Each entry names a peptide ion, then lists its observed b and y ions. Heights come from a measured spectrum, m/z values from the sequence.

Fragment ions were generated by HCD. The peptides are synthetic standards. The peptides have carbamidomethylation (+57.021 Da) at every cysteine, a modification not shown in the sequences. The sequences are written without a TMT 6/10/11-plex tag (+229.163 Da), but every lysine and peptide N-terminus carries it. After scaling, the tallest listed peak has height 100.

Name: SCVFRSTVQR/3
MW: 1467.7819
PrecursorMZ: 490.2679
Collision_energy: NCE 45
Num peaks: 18
175.12 100 y(1)
303.18 12 y(2)
317.20 24 b(1)
373.72 2 y(6)^2
402.25 13 y(3)
440.24 12 b(5)^2
477.23 80 b(2)
483.76 3 b(6)^2
496.79 3 y(8)^2
503.29 16 y(4)
534.28 12 b(7)^2
576.30 37 b(3)
576.80 3 y(9)^2
583.81 2 b(8)^2
590.33 38 y(5)
647.84 5 b(9)^2
723.37 14 b(4)
1067.55 2 b(7)

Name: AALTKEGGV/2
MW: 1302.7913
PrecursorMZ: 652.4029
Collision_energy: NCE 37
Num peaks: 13
232.13 7 y(3)
301.21 66 b(1)
372.24 75 b(2)
472.32 58 b(5)^2
485.33 47 b(3)
536.84 100 b(6)^2
565.35 57 b(7)^2
586.38 46 b(4)
593.86 59 b(8)^2
718.43 44 y(5)
819.48 45 y(6)
932.56 29 y(7)
1003.60 54 y(8)

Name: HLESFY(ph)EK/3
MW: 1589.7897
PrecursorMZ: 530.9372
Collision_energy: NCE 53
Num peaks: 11
184.12 6 b(1)^2
240.66 3 b(2)^2
305.18 3 b(3)^2
348.70 2 b(4)^2
367.23 100 b(1)
376.28 25 y(1)
480.31 17 b(2)
505.32 14 y(2)
609.36 9 b(3)
696.39 4 b(4)
748.35 5 y(3)

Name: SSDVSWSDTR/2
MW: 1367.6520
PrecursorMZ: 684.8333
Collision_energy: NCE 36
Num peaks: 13
175.12 14 y(1)
276.17 100 y(2)
317.20 2 b(1)
404.23 2 b(2)
519.26 28 b(3)
618.33 12 b(4)
705.36 13 b(5)
751.34 5 y(6)
850.41 13 y(7)
891.44 6 b(6)
978.47 5 b(7)
1052.46 5 y(9)
1093.50 44 b(8)

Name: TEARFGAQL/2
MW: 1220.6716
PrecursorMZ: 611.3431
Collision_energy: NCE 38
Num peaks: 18
132.10 20 y(1)
260.16 31 y(2)
331.22 43 b(1)
344.20 73 b(4)^2
388.22 4 y(4)
417.74 9 b(5)^2
446.25 17 b(6)^2
460.26 99 b(2)
481.77 35 b(7)^2
531.30 36 b(3)
535.29 9 y(5)
545.80 100 b(8)^2
687.40 4 b(4)
691.39 6 y(6)
762.43 74 y(7)
891.49 29 b(6)
962.53 5 b(7)
1090.58 2 b(8)

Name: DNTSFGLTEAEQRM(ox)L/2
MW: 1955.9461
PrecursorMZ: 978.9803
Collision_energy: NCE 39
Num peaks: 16
132.10 2 y(1)
279.14 4 y(2)
345.20 100 b(1)
459.24 43 b(2)
560.29 35 b(3)
563.30 8 y(4)
647.32 44 b(4)
794.39 29 b(5)
839.92 17 b(13)^2
851.41 70 b(6)
964.49 36 b(7)
1065.54 16 b(8)
1194.58 19 b(9)
1265.62 12 b(10)
1394.66 15 b(11)
1522.72 5 b(12)

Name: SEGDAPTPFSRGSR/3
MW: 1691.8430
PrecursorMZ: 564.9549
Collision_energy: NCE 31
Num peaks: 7
175.12 3 y(1)
403.72 6 y(7)^2
538.29 100 y(10)^2
618.29 51 b(4)
689.33 11 b(5)
759.87 3 b(13)^2
887.43 3 b(7)

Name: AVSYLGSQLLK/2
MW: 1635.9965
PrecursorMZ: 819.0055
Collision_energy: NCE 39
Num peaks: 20
301.21 100 b(1)
376.28 84 y(1)
400.28 56 b(2)
487.31 45 b(3)
489.36 33 y(2)
602.44 17 y(3)
650.37 33 b(4)
730.50 7 y(4)
763.46 20 b(5)
817.53 7 y(5)
820.48 11 b(6)
874.56 23 y(6)
907.51 8 b(7)
987.64 11 y(7)
1035.57 12 b(8)
1148.65 9 b(9)
1150.70 5 y(8)
1237.74 9 y(9)
1261.74 4 b(10)
1336.80 3 y(10)

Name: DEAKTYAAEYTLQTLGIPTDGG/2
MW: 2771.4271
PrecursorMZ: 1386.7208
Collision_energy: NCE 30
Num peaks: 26
248.09 1 y(3)
345.20 3 b(1)
446.19 47 y(5)
474.24 1 b(2)
559.27 4 y(6)
616.29 1 y(7)
729.38 2 y(8)
830.43 2 y(9)
851.44 7 b(11)^2
902.53 2 b(4)
907.98 8 b(12)^2
958.48 3 y(10)
972.01 24 b(13)^2
1022.54 24 b(14)^2
1079.08 18 b(15)^2
1107.59 100 b(16)^2
1164.13 62 b(17)^2
1166.65 2 b(6)
1237.68 2 b(7)
1308.72 2 b(8)
1320.69 5 b(20)^2
1437.76 2 b(9)
1600.83 2 b(10)
1701.87 1 b(11)
1814.96 2 b(12)
1943.02 2 b(13)

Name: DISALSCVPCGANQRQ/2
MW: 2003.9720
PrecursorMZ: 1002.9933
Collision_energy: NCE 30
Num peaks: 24
147.08 3 y(1)
303.18 6 y(2)
345.20 72 b(1)
431.24 5 y(3)
458.28 38 b(2)
545.31 30 b(3)
616.35 45 b(4)
673.34 8 y(6)
729.43 42 b(5)
816.47 18 b(6)
833.37 5 y(7)
929.96 22 b(15)^2
930.42 100 y(8)
976.50 32 b(7)
1029.49 13 y(9)
1075.57 49 b(8)
1189.52 12 y(10)
1276.55 30 y(11)
1332.65 3 b(10)
1389.64 15 y(12)
1460.71 11 b(12)
1547.71 17 y(14)
1574.75 1 b(13)
1660.79 9 y(15)

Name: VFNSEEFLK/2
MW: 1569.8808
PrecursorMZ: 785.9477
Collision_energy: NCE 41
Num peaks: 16
329.24 100 b(1)
376.28 82 y(1)
476.31 37 b(2)
489.36 39 y(2)
590.35 35 b(3)
636.43 34 y(3)
677.38 20 b(4)
765.47 18 y(4)
806.42 40 b(5)
894.51 8 y(5)
935.47 56 b(6)
981.55 13 y(6)
1082.54 23 b(7)
1095.59 11 y(7)
1195.62 7 b(8)
1242.66 14 y(8)